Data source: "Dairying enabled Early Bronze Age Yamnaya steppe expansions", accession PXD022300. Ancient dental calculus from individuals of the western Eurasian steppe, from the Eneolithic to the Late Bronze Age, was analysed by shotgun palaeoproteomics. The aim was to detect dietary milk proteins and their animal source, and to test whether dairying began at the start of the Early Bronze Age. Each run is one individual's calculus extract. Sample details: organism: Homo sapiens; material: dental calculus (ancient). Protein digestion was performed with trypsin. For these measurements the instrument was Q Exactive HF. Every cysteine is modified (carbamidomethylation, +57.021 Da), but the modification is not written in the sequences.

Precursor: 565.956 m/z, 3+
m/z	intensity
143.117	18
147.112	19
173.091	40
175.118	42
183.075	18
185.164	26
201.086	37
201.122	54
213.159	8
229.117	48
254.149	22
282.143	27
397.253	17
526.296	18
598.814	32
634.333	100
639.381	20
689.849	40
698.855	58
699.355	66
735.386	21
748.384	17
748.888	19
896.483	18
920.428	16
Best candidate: EAVEAGDKDAALEHLK
Assignment confidence: 99%
Modified residues: none; Theoretical neutral mass: 1694.8475 Da; Explained intensity: 81%; Cleavages seen: 9 of 15; Observed mass: 1694.846 Da; Residues the ladder does not order: E1-A2, G6-K8, D9-A11, H14-L15
Marked peaks:
y1 147.11
y3 397.25
y4 526.30
y5 639.38
y8 896.48
y11 2+ 598.81
y12 2+ 634.33
y13 2+ 698.86
y14 2+ 748.38
b2 201.09
y13-H2O 2+ 689.85
b2-H2O 183.08
b3-H2O 282.14
a2 173.09
int(VE-CO) 201.12
int(VE) 229.12
y13 2+ isotope 699.36
y14 2+ isotope 748.89